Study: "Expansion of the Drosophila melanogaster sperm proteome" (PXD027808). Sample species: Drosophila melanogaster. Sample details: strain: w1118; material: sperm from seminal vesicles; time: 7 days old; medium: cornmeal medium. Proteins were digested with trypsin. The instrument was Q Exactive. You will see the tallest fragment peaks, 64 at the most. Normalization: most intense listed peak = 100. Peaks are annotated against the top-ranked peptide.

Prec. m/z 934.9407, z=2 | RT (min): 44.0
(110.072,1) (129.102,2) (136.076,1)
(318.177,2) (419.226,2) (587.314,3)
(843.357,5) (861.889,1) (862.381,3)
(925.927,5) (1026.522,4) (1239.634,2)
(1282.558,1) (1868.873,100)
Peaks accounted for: y3 +GNK 318.177; y4 +T 419.226; y6 +PA 587.314; y11 1026.522; y13 +GR 1239.634; b7 843.357; b12 1282.558; b17++ 861.889; y1-H2O 129.102; prec-H2O++ 925.927; prec 1868.873; Imm-H 110.072; Imm-Y 136.076
Best match: C[Pyro-carbamidomethyl]VSYHGRPPSASPATGNK (confidence 35%)
Observed mass: 1867.867 Da